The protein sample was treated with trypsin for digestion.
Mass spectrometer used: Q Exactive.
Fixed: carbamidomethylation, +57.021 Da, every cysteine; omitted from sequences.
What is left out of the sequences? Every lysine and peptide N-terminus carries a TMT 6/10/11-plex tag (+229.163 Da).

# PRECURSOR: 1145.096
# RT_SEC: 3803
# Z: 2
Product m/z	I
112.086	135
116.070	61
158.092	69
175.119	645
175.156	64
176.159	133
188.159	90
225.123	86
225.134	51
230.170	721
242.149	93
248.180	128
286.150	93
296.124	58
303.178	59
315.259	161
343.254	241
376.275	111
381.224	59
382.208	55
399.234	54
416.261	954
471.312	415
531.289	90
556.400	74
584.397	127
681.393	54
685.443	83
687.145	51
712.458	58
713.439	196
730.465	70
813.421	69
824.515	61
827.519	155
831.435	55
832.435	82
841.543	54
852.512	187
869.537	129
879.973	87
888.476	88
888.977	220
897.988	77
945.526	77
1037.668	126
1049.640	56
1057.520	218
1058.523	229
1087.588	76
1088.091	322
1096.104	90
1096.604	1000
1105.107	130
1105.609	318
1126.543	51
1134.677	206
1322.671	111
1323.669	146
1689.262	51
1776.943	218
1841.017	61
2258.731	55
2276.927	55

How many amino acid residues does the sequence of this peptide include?
The peptide has 17 residues.

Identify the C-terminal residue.
Residue: arginine (R).

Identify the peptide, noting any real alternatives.
#1 LQLERPVS(+79.97)PETQADLQR	near certain, 99%

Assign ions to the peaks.
m/z 112.086: imm(R-NH3)
m/z 158.092: y1-NH3
m/z 175.119: y1
m/z 230.170: tag ion
m/z 242.149: int QL
m/z 286.150: y2-NH3
m/z 303.178: y2
m/z 315.259: a1
m/z 343.254: b1
m/z 399.234: y3-NH3
m/z 416.261: y3
m/z 471.312: b2
m/z 531.289: y4
m/z 556.400: a3
m/z 584.397: b3
m/z 685.443: a4
m/z 713.439: b4
m/z 813.421: y7-H2O
m/z 831.435: y7
m/z 841.543: a5
m/z 852.512: b5-NH3
m/z 869.537: b5
m/z 888.476: b14-H3PO4^2
m/z 1057.520: y9
m/z 1058.523: y9 isotope
m/z 1096.104: p-H3PO4^2
m/z 1126.543: y10-H3PO4
m/z 1134.677: b8-H3PO4
m/z 1322.671: y12-H3PO4
m/z 1323.669: y12-H3PO4 isotope